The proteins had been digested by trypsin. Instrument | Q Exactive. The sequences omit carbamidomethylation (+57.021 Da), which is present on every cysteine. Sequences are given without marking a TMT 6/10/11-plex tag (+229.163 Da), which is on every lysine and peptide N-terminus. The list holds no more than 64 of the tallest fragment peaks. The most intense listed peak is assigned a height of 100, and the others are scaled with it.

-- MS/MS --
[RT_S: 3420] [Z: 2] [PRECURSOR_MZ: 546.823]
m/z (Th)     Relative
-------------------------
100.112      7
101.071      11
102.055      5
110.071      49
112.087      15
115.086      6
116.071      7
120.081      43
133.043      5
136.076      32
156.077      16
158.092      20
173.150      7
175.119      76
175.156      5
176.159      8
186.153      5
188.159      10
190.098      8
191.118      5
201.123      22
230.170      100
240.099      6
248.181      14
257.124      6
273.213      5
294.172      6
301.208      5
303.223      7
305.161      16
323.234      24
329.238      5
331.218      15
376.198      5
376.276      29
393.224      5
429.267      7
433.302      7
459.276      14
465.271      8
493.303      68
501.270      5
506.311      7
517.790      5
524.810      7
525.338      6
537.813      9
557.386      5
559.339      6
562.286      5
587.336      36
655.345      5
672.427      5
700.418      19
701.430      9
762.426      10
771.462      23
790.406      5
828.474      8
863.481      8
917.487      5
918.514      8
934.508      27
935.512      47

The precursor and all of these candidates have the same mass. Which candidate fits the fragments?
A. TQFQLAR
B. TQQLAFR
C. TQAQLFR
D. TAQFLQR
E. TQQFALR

Option: B; peptide: TQQLAFR.

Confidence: 0.99
Fragment matches: 101.071 is Q immonium, 112.087 is R-NH3 immonium, 120.081 is F immonium, 158.092 is y1-NH3, 175.119 is y1, 230.170 is intact tag, 303.223 is a1, 305.161 is y2-NH3, 331.218 is b1, 376.198 is y3-NH3, 393.224 is y3, 459.276 is b2, 506.311 is y4, 537.813 is p-H2O^2, 559.339 is a3, 587.336 is b3, 672.427 is a4, 700.418 is b4, 762.426 is y6, 771.462 is b5